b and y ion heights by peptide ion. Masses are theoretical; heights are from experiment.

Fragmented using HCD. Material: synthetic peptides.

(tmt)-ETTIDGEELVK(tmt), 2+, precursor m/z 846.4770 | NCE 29
359.21 240 b1
376.28 579 y1
460.26 130 b2
475.34 150 y2
561.31 140 b3
588.43 160 y3
674.39 210 b4
717.47 140 y4
789.42 999 b5
903.53 919 y6
975.48 110 b7
1018.56 230 y7
1104.53 170 b8
1131.65 70 y8
1217.61 160 b9
1232.69 80 y9
1316.68 240 b10
1333.74 180 y10

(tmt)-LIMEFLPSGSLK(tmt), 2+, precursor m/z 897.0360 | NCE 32
343.25 320 b1
376.28 180 y1
456.34 310 b2
489.36 50 y2
576.39 30 y3
587.38 170 b3
633.41 60 y4
716.42 290 b4
720.45 50 y5
817.50 999 y6
863.49 390 b5
930.58 190 y7
976.57 529 b6
1077.65 150 y8
1160.66 20 b8
1206.69 110 y9
1304.71 20 b10
1337.73 160 y10
1417.80 20 b11
1450.82 110 y11

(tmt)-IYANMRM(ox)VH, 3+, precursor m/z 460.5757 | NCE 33
156.08 999 y1
255.15 55 y2
343.25 222 b1
402.18 55 y3
489.77 444 b6 2+
506.32 278 b2
519.24 28 y8 2+
563.29 278 b7 2+
577.35 166 b3
612.83 166 b8 2+
691.40 139 b4
822.44 28 b5

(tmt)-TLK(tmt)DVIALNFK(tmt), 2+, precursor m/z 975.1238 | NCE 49
331.22 559 b1
376.28 360 y1
444.30 220 b2
508.33 150 b5 2+
523.34 230 y2
564.87 80 b6 2+
600.39 80 b7 2+
637.39 150 y3
750.47 90 y4
787.49 20 b10 2+
801.56 160 b3
821.51 70 y5
916.59 999 b4
934.59 40 y6
1015.66 230 b5
1128.74 100 b6
1199.78 70 b7

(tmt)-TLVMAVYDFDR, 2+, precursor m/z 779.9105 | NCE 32
175.12 919 y1
290.15 30 y2
331.22 430 b1
437.21 999 y3
444.30 460 b2
543.37 529 b3
552.24 70 y4
674.41 380 b4
715.30 70 y5
745.45 529 b5
814.37 80 y6
844.52 450 b6
885.41 190 y7
1007.58 120 b7
1016.45 400 y8
1115.52 290 y9
1122.61 529 b8
1228.60 280 y10
1384.70 280 b10

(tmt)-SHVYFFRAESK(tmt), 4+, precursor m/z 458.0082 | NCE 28
227.63 180 b2 2+
277.17 120 b3 2+
317.20 40 b1
358.70 60 b4 2+
376.28 30 y1
410.25 20 y5 2+
454.26 769 b2
459.26 10 y9 3+
463.31 50 y2
483.78 190 y6 2+
553.33 120 b3
557.32 719 y7 2+
592.35 10 y3
638.85 999 y8 2+
663.39 20 y4
688.38 100 y9 2+

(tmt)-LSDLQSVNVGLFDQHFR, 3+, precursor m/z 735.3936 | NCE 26
175.12 70 y1
294.16 30 y4 2+
322.19 120 y2
343.25 20 b1
351.67 20 y5 2+
425.20 120 y6 2+
459.25 90 y3
481.75 80 y7 2+
510.26 260 y8 2+
545.31 190 b3
559.79 160 y9 2+
587.30 140 y4
616.81 220 y10 2+
658.40 240 b4
666.35 70 y11 2+
702.33 220 y5
709.86 70 y12 2+
786.46 400 b5
830.43 20 y14 2+
849.40 430 y6
873.49 360 b6
942.00 70 b15 2+
962.48 170 y7
972.56 220 b7
1015.53 50 b16 2+
1019.51 999 y8
1086.60 250 b8
1118.57 190 y9
1185.67 80 b9
1232.62 350 y10
1242.69 70 b10
1331.69 30 y11
1355.77 30 b11
1418.72 30 y12

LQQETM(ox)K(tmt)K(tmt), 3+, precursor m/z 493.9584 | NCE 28
242.15 200 b2
367.27 50 y2 2+
370.21 60 b3
376.28 70 y1
440.79 70 y3 2+
491.31 210 y4 2+
555.83 300 y5 2+
619.86 999 y6 2+
683.89 40 y7 2+

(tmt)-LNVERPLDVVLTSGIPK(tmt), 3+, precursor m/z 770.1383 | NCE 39
237.17 50 y2 2+
343.25 50 b1
376.28 90 y1
421.26 60 b5 2+
457.30 40 b2
473.33 999 y2
556.37 50 b3
583.84 569 b8 2+
586.41 30 y3
633.37 110 b9 2+
643.43 70 y4
682.91 180 b10 2+
685.41 60 b4
730.47 110 y5
739.45 150 b11 2+
789.97 80 b12 2+
812.50 20 y13 2+
831.51 100 y6
833.49 50 b13 2+
841.51 20 b5
862.00 170 b14 2+
918.54 80 b15 2+
926.56 10 y15 2+
944.60 40 y7
983.58 20 y16 2+
1043.67 20 y8
1142.73 40 y9
1166.67 50 b8
1265.74 20 b9
1364.81 20 b10
1467.90 10 y12
1723.00 10 b14

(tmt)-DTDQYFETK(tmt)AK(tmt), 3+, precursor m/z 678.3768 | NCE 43
345.20 509 b1
376.28 430 y1
402.79 50 y3 2+
446.24 130 b2
447.31 420 y2
453.31 150 y4 2+
517.83 70 y5 2+
561.27 999 b3
591.37 70 y6 2+
672.90 40 y7 2+
689.33 460 b4
736.93 60 y8 2+
793.91 50 b9 2+
804.57 50 y3
829.43 20 b10 2+
844.97 20 y10 2+
852.39 240 b5
905.62 50 y4
999.46 100 b6
1034.66 30 y5
1128.50 80 b7
1181.73 40 y6
1229.55 30 b8
1344.79 10 y7

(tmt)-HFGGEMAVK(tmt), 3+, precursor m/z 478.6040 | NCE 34
238.18 20 y2 2+
257.65 20 b2 2+
286.16 100 b3 2+
314.67 190 b4 2+
367.23 220 b1
376.28 819 y1
379.20 999 b5 2+
444.72 280 b6 2+
475.34 659 y2
480.23 70 b7 2+
514.30 70 b2
546.38 519 y3
571.32 60 b3
628.34 100 b4
677.42 110 y4
757.38 390 b5
888.42 50 b6
959.46 40 b7

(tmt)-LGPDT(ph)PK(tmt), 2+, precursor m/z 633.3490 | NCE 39
343.25 340 b1
376.28 240 y1
400.28 230 b2
473.33 999 y2
612.36 360 b4

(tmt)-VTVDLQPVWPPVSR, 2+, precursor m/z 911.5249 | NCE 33
175.12 230 y1
262.15 90 y2
329.24 829 b1
361.22 10 y3
430.29 410 b2
458.27 120 y4
529.35 240 b3
555.32 989 y5
644.38 999 b4
741.40 180 y6
757.47 300 b5
840.47 40 y7
885.52 809 b6
937.53 659 y8
982.58 50 b7
1065.58 140 y9
1081.65 210 b8
1178.67 380 y10
1267.72 160 b9
1293.69 140 y11
1392.76 70 y12
1493.81 210 y13
1647.93 10 b13